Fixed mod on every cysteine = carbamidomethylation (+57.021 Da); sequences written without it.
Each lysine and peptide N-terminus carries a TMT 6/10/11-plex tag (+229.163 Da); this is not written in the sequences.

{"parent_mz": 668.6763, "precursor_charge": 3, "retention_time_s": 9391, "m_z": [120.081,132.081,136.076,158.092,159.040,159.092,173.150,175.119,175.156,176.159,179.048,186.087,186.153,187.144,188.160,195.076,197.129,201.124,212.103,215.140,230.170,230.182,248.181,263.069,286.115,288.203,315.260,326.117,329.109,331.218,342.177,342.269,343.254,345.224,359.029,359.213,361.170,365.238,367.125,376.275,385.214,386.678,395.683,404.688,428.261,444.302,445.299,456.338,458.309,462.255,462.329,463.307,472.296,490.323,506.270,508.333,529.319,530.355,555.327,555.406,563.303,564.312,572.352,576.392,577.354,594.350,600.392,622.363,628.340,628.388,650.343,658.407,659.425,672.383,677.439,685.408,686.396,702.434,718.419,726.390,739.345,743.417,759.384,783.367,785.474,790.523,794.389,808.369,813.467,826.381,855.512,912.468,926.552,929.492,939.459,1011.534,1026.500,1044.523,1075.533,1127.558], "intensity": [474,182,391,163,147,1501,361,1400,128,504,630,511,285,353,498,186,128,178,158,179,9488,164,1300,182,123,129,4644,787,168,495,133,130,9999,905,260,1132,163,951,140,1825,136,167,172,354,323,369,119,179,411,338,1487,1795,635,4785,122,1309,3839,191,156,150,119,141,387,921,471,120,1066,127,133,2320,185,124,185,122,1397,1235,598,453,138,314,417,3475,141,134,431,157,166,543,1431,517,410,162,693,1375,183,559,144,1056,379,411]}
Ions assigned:
y1-NH3: 158.092
Imm-W: 159.092
y1: 175.119
tag ion: 230.170
int GNN: 286.115
y2: 288.203
a1: 331.218
int NNL: 342.177
y3: 345.224
b1: 359.213
a2: 444.302
y4: 458.309
b2: 472.296
b3: 529.319
y5-NH3: 555.327
y5: 572.352
a4: 600.392
b4: 628.388
b5: 685.408
y6: 686.396
y7-NH3: 726.390
y7: 743.417
a6: 785.474
b6: 813.467
y8-NH3: 912.468
y8: 929.492
b8-CH4SO: 1011.534
y9: 1044.523
b8: 1075.533
y10-CH4SO: 1127.558
Ranked matches:
* ELGVGQM[Oxidation]DWGNNLGLR	99%
Mods: oxidation on M7
Calculated monoisotopic mass: 2003.0097 Da
Mass error: -1.3 ppm
Explained intensity: 44%
Cleavages seen: 15 of 15
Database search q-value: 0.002
Protein: 182 kDa tankyrase-1-binding protein (TNKS1BP1, Q9C0C2)
Precursor neutral mass: 2003.007 Da
Residues whose order the peaks leave open: none

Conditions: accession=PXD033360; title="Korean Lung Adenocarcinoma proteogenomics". The origin of the sample is Homo sapiens. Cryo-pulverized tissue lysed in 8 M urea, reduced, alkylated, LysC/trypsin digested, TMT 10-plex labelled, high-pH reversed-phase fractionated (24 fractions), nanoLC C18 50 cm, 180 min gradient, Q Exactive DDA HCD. The sample: material: lung tissue; clinical group: never-smoker lung adenocarcinoma without EGFR or ALK alteration; extract: tryptic peptides, high-pH reversed-phase fraction, global proteome; fraction: 15. The digesting enzyme was trypsin. Instrument used: Q Exactive. Fragmentation used: HCD.